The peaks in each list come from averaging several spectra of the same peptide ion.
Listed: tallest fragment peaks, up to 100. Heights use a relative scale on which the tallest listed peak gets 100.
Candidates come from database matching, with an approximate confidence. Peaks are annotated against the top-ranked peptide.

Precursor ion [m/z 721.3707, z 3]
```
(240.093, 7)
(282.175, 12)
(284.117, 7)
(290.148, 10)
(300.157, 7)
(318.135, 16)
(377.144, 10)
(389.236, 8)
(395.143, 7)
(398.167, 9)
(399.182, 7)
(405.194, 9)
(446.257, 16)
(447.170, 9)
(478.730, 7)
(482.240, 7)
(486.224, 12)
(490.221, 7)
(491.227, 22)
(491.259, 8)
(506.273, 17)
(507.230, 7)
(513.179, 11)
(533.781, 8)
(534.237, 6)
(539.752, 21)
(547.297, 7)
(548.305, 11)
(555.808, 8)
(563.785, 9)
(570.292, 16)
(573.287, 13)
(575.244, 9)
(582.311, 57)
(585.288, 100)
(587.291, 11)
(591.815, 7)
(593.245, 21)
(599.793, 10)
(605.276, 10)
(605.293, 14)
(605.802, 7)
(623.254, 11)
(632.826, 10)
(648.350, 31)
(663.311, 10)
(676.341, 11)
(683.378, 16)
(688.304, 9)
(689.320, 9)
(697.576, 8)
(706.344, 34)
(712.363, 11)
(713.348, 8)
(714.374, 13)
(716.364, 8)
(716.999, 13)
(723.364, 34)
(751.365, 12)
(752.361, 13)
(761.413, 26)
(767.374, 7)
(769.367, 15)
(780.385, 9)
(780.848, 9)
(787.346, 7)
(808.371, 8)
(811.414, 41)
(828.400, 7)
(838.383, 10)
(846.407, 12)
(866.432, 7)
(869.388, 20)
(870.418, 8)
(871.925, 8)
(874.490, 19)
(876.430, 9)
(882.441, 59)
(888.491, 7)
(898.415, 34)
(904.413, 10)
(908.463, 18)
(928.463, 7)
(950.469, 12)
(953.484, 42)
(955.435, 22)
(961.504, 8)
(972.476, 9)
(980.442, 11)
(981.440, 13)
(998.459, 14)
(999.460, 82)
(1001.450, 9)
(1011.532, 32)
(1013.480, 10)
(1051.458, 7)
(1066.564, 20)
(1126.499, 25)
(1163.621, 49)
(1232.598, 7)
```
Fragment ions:
m/z 389.236: y3
m/z 446.257: y4
m/z 547.297: y5
m/z 648.350: y6
m/z 811.414: y7
m/z 882.441: y8
m/z 953.484: y9
m/z 1066.564: y10
m/z 533.781: y10²⁺
m/z 1163.621: y11
m/z 582.311: y11²⁺
m/z 632.826: y12²⁺
m/z 486.224: b4
m/z 585.288: b5
m/z 769.367: b7
m/z 898.415: b8
m/z 999.460: b9
m/z 605.293: b11²⁺
m/z 676.341: b13²⁺
m/z 808.371: b15²⁺
m/z 780.385: y15-H2O²⁺
m/z 751.365: b7-H2O
m/z 752.361: b7-NH3
m/z 981.440: b9-H2O
m/z 491.227: b9-H2O²⁺
m/z 539.752: b10-H2O²⁺
m/z 870.418: a8
m/z 282.175: int(PLA)
m/z 300.157: int(GEL)
m/z 605.802: b11²⁺+i
Leading candidate: RDDVVPSETPLAAYTTGELK
Match probability: 99%
Share of listed intensity explained: 48% | Bond coverage: 13 of 19 | Source protein: Sucrose-phosphate synthase (SPS, P31927) | Order not shown by the fragments: R1-V4, P6-S7, E18-K20

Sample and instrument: The sample derives from Zea mays. Frag. method: CID.